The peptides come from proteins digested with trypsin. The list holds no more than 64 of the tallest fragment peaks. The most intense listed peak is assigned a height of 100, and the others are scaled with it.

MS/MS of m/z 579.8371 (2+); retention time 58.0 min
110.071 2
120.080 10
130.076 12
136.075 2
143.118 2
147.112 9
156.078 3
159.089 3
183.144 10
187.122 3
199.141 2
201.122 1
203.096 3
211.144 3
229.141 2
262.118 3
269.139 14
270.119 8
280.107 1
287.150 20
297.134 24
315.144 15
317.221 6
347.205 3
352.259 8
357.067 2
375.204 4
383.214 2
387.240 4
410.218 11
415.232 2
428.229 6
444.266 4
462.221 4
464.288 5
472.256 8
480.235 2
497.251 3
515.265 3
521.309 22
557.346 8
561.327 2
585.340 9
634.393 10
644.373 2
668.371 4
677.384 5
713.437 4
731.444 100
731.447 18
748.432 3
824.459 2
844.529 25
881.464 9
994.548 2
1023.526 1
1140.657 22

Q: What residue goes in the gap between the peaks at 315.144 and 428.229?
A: Between the peaks lies a gap of 113.085, matching leucine or isoleucine (L/I), for which the residue mass is 113.084.

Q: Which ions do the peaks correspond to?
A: y1 +K at 147.112 | y3 +GI at 317.221 | y4 +F at 464.288 | y5 +G at 521.309 | y6 +I at 634.393 | y7 +P at 731.444 | y8 +I at 844.529 | b2 +QW at 315.144 | b3 +I at 428.229 | b2-H2O at 297.134 | b3-H2O at 410.218 | b6-H2O at 677.384 | b8-H2O at 881.464 | b9-H2O at 994.548 | a2 at 287.150 | internal IP at 211.144 | internal GFG at 262.118 | internal IGFG at 375.204 | internal PIGF at 415.232 | internal PIGFG at 472.256 | internal PIGFGI at 585.340 | imm F at 120.080 | imm W at 159.089

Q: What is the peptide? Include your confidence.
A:
1) QWIPIGFGIK	99%

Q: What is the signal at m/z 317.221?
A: m/z 317.221 corresponds to y3, i.e. the last 3 residues (GIK), charge 1+.